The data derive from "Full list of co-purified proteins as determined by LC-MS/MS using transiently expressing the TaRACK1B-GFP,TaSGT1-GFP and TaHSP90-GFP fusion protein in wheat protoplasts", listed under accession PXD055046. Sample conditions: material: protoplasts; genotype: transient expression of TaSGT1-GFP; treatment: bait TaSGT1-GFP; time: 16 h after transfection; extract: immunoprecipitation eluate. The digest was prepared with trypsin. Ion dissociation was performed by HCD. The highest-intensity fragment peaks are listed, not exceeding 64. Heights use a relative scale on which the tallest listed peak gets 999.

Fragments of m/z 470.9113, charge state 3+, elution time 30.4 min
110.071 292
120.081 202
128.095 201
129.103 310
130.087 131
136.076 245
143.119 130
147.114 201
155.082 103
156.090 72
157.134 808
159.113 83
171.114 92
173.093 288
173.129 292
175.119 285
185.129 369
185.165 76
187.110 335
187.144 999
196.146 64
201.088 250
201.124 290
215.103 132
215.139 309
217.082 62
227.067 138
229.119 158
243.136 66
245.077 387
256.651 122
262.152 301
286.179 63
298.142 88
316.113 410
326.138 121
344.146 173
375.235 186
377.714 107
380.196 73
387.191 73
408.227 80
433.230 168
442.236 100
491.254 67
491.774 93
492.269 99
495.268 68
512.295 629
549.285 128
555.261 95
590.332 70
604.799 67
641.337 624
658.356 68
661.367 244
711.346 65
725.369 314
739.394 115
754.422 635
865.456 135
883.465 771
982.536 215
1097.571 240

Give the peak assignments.
* 175.119 = y1
* 262.152 = y2
* 375.235 = y3
* 512.295 = y4
* 256.651 = y4^2+
* 641.337 = y5
* 754.422 = y6
* 377.714 = y6^2+
* 883.465 = y7
* 442.236 = y7^2+
* 982.536 = y8
* 491.774 = y8^2+
* 549.285 = y9^2+
* 185.129 = b2
* 495.268 = y4-17
* 865.456 = y7-18
* 433.230 = y7-18^2+
* 604.799 = y10-18^2+
* 157.134 = a2
* 286.179 = a3
* 173.093 = internal-AE-28
* 173.129 = internal-IS-28
* 187.110 = internal-DV-28
* 201.088 = internal-AE
* 201.124 = internal-IS
* 215.103 = internal-DV
* 215.139 = internal-EL-28
* 217.082 = internal-ED-28
* 227.067 = internal-ED-18
* 229.119 = internal-VE
* 243.136 = internal-EL
* 245.077 = internal-ED
* 316.113 = internal-AED
* 326.138 = internal-EDV-18
* 344.146 = internal-EDV
* 380.196 = internal-LEH
* 110.071 = imm. H

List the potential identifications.
LAEDVELEHISR, probability 0.99

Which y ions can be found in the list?
y1, y2, y3, y4, y5, y6, y7, y8 and y9.

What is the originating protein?
Uncharacterized protein (CFC21_051143, A0A9R1G704), residues 403 to 414 (other genes whose proteins hold it: 7).

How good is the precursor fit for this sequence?
Computed m/z 470.9123, giving -2.1 ppm error.

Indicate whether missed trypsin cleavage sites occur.
There are none.